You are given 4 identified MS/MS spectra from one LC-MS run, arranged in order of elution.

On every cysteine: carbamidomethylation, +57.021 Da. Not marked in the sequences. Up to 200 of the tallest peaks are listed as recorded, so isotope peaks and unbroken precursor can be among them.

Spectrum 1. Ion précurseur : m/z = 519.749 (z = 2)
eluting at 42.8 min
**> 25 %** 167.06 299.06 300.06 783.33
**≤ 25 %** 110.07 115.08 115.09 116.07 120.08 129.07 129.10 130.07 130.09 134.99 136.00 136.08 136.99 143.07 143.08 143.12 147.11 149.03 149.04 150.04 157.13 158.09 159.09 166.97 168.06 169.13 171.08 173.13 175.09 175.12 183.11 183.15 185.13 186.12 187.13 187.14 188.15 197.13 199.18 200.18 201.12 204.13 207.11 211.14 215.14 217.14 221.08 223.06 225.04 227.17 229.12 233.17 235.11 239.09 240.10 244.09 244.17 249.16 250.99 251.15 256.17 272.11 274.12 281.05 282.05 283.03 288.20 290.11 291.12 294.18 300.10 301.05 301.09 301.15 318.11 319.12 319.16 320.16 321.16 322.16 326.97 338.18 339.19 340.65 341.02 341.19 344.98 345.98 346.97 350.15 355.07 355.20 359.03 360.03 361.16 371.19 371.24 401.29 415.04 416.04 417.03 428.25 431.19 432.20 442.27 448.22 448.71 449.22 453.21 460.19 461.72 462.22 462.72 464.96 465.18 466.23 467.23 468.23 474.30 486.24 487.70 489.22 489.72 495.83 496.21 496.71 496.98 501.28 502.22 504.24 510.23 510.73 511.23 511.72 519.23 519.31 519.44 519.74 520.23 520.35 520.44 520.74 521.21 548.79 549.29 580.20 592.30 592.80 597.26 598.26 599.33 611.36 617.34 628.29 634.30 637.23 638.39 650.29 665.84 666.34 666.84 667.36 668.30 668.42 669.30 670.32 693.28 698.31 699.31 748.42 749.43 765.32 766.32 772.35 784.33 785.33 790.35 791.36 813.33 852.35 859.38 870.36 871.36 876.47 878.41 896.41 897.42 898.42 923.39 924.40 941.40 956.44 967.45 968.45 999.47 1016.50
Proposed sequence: (carb)-VLDASGDYR
ID confidence: almost certain
Alternative assignments: none in contention
Modifications: carbamylation on the N-terminus | Bond coverage: 8 of 8 | Measured neutral mass: 1037.483 Da
Explained peaks: {"175.12": "y1", "338.18": "y2", "453.21": "y3", "510.23": "y4", "597.26": "y5", "668.30": "y6", "783.33": "y7", "896.41": "y8", "448.71": "y8 2+", "143.08": "b1", "256.17": "b2", "371.19": "b3", "158.09": "y1-NH3", "321.16": "y2-NH3", "650.29": "y6-H2O", "765.32": "y7-H2O", "878.41": "y8-H2O", "115.09": "a1", "136.08": "imm Y", "339.19": "y2 isotope", "511.23": "y4 isotope", "598.26": "y5 isotope", "669.30": "y6 isotope", "766.32": "y7-H2O isotope", "784.33": "y7 isotope", "785.33": "y7 2nd isotope", "897.42": "y8 isotope", "898.42": "y8 2nd isotope"}

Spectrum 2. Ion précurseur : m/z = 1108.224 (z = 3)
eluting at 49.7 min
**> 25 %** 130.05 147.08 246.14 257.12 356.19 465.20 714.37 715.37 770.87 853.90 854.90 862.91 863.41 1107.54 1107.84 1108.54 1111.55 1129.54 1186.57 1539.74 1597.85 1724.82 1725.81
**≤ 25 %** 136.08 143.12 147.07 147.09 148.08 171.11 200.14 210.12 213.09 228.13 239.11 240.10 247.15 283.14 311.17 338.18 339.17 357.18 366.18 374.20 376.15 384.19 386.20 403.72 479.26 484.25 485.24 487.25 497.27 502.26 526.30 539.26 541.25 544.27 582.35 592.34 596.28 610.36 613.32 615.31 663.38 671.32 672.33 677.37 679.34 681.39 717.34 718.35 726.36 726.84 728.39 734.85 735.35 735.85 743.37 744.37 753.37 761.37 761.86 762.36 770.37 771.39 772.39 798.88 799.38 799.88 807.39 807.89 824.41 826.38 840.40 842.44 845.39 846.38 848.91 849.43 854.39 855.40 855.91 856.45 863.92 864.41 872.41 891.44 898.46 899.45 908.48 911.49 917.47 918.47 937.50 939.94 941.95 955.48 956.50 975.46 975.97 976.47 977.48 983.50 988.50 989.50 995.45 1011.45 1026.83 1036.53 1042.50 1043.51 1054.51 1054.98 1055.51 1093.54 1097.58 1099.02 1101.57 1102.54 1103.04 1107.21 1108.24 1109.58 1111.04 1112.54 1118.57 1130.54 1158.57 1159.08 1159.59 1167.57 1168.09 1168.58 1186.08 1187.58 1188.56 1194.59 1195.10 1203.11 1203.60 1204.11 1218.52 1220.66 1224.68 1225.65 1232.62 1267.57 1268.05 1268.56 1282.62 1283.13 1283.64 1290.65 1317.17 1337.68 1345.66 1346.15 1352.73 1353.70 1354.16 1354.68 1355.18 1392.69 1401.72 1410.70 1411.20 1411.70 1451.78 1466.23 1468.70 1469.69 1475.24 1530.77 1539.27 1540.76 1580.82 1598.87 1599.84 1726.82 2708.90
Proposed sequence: GLSNWRPSGSSGPGQAGQPGAGTILAGTSGLQQVQ via the M+1 peak
ID confidence: highly likely
Alternative assignments: none in contention
Modifications: none | Bond coverage: 22 of 34 | Measured neutral mass: 3321.650 Da (M+1 peak)
Explained peaks: {"147.08": "y1", "246.14": "y2", "374.20": "y3", "502.26": "y4", "917.47": "y9", "988.50": "y10", "1101.57": "y11", "1597.85": "y17", "171.11": "b2", "714.37": "b6", "898.46": "b8", "955.48": "b9", "1042.50": "b10", "1129.54": "b11", "1186.57": "b12", "1468.70": "b15", "734.85": "b15 2+", "1539.74": "b16", "770.37": "b16 2+", "798.88": "b17 2+", "1724.82": "b18", "862.91": "b18 2+", "939.94": "b20 2+", "975.46": "b21 2+", "1054.51": "b23 2+", "1111.04": "b24 2+", "1167.57": "b25 2+", "1203.11": "b26 2+", "1354.16": "b30 2+", "1410.70": "b31 2+", "130.05": "y1-NH3", "228.13": "y2-H2O", "356.19": "y3-H2O", "357.18": "y3-NH3", "484.25": "y4-H2O", "485.24": "y4-NH3", "842.44": "y8-H2O", "899.45": "y9-H2O", "1580.82": "y17-NH3", "541.25": "b5-NH3", "1111.55": "b11-H2O", "761.37": "b16-H2O 2+", "761.86": "b16-NH3 2+", "853.90": "b18-H2O 2+", "995.45": "b22-NH3 2+", "1102.54": "b24-NH3 2+", "1158.57": "b25-H2O 2+", "1159.08": "b25-NH3 2+", "1194.59": "b26-NH3 2+", "1345.66": "b30-NH3 2+", "1401.72": "b31-H2O 2+", "1466.23": "b32-NH3 2+", "143.12": "a2", "257.12": "internal-QQ", "283.14": "internal-PGQ", "384.19": "internal-PGAGT", "386.20": "internal-SGLQ", "497.27": "internal-PGAGTI", "539.26": "internal-PGQAGQ", "148.08": "y1 isotope", "247.15": "y2 isotope", "715.37": "b6 isotope", "735.35": "b15 2+ isotope", "735.85": "b15 2+ 2nd isotope", "762.36": "b16-NH3 2+ isotope", "770.87": "b16 2+ isotope", "799.38": "b17 2+ isotope", "799.88": "b17 2+ 2nd isotope", "863.41": "b18 2+ isotope", "918.47": "y9 isotope", "989.50": "y10 isotope", "1043.51": "b10 isotope", "1103.04": "b24-NH3 2+ isotope", "1130.54": "b11 isotope", "1159.59": "b25-NH3 2+ isotope", "1187.58": "b12 isotope", "1195.10": "b26-NH3 2+ isotope", "1203.60": "b26 2+ isotope", "1204.11": "b26 2+ 2nd isotope", "1354.68": "b30 2+ isotope", "1355.18": "b30 2+ 2nd isotope", "1411.20": "b31 2+ isotope", "1411.70": "b31 2+ 2nd isotope"}

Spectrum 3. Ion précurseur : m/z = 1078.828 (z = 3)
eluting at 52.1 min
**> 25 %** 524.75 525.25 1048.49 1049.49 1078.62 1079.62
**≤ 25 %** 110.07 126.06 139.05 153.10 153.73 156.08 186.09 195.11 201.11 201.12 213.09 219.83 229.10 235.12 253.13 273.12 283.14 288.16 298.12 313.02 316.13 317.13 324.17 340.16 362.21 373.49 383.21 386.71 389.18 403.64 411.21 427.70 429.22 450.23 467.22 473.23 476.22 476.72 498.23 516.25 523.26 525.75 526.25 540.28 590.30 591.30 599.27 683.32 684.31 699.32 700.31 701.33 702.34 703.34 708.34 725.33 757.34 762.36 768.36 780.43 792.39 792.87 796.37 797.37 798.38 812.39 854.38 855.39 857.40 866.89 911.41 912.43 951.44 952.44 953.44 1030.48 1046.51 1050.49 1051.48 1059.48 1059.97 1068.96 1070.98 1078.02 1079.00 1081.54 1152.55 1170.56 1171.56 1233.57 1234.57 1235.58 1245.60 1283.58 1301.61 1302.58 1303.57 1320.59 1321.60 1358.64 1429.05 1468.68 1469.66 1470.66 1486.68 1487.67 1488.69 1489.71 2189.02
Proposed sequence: GPGQSLGGMGSLGAMGQPMSLSGQPPPGTSGMAPH
ID confidence: almost certain
Alternative assignments: none in contention
Modifications: none | Bond coverage: 16 of 34 | Measured neutral mass: 3233.462 Da
Explained peaks: {"156.08": "y1", "253.13": "y2", "324.17": "y3", "599.27": "y6", "700.31": "y7", "757.34": "y8", "854.38": "y9", "427.70": "y9 2+", "951.44": "y10", "476.22": "y10 2+", "1048.49": "y11", "524.75": "y11 2+", "1233.57": "y13", "1320.59": "y14", "340.16": "b4", "540.28": "b6", "1170.56": "b14", "1301.61": "b15", "1486.68": "b17", "235.12": "y2-H2O", "467.22": "y10-H2O 2+", "1030.48": "y11-H2O", "1302.58": "y14-H2O", "1303.57": "y14-NH3", "708.34": "y15-H2O 2+", "1059.48": "y22-H2O 2+", "911.41": "b11-H2O", "1152.55": "b14-H2O", "1283.58": "b15-H2O", "1468.68": "b17-H2O", "1469.66": "b17-NH3", "186.09": "internal-GQ", "195.11": "internal-PP", "201.11": "internal-PM-CO", "201.12": "internal-SL", "229.10": "internal-PM", "273.12": "internal-GQS", "283.14": "internal-PGQ", "288.16": "internal-SLS", "298.12": "internal-PMS-H2O", "316.13": "internal-PMS", "317.13": "internal-MGQ", "389.18": "internal-MGSL", "450.23": "internal-PPPGT", "516.25": "internal-PMSLS", "110.07": "imm H", "476.72": "y10 2+ isotope", "525.25": "y11 2+ isotope", "525.75": "y11 2+ 2nd isotope", "526.25": "y11 2+ 3rd isotope", "855.39": "y9 isotope", "952.44": "y10 isotope", "953.44": "y10 2nd isotope", "1049.49": "y11 isotope", "1050.49": "y11 2nd isotope", "1171.56": "b14 isotope", "1321.60": "y14 isotope", "1470.66": "b17-NH3 isotope", "1487.67": "b17 isotope"}

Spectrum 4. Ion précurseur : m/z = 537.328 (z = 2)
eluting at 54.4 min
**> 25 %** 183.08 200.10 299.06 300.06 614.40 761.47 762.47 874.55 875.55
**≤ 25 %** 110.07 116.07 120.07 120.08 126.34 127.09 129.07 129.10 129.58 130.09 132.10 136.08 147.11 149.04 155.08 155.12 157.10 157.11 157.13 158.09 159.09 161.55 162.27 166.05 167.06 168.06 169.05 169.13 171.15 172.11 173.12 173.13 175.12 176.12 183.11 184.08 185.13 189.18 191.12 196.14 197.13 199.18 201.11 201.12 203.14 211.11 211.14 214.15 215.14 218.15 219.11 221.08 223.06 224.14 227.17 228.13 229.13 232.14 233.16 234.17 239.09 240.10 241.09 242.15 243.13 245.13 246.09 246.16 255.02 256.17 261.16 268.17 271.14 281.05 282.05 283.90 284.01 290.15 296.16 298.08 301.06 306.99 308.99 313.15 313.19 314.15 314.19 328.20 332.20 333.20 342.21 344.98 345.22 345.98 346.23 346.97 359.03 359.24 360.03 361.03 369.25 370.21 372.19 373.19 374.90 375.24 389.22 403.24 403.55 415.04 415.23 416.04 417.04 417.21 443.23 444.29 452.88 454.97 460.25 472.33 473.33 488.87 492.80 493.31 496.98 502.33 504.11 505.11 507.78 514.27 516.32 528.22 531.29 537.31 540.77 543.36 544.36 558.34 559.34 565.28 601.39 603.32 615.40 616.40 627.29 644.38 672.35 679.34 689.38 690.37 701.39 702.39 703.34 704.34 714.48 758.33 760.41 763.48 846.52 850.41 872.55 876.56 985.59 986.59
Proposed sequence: AQLFAALIAR
ID confidence: almost certain
Alternative assignments: none in contention
Modifications: none | Bond coverage: 8 of 9 | Measured neutral mass: 1072.641 Da
Explained peaks: {"175.12": "y1", "246.16": "y2", "359.24": "y3", "472.33": "y4", "543.36": "y5", "614.40": "y6", "761.47": "y7", "874.55": "y8", "200.10": "b2", "313.19": "b3", "460.25": "b4", "531.29": "b5", "157.11": "y1-H2O", "158.09": "y1-NH3", "229.13": "y2-NH3", "342.21": "y3-NH3", "985.59": "y9-NH3", "183.08": "b2-NH3", "296.16": "b3-NH3", "443.23": "b4-NH3", "514.27": "b5-NH3", "172.11": "a2", "157.13": "internal-AL-CO", "185.13": "internal-AL", "191.12": "internal-FA-CO", "199.18": "internal-LI-CO", "214.15": "internal-QL-CO", "219.11": "internal-FA", "227.17": "internal-LI", "233.16": "internal-LF-CO", "242.15": "internal-QL", "256.17": "internal-AAL", "261.16": "internal-LF", "290.15": "internal-FAA", "332.20": "internal-LFA", "369.25": "internal-AALI", "389.22": "internal-QLF", "403.24": "internal-LFAA", "120.08": "imm F", "176.12": "y1 isotope", "184.08": "b2-NH3 isotope", "201.11": "b2 isotope", "234.17": "internal-LF-CO isotope", "314.19": "b3 isotope", "473.33": "y4 isotope", "544.36": "y5 isotope", "615.40": "y6 isotope", "762.47": "y7 isotope", "763.48": "y7 2nd isotope", "875.55": "y8 isotope", "876.56": "y8 2nd isotope", "986.59": "y9-NH3 isotope"}

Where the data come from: Sample from Homo sapiens. Fragmentation | HCD.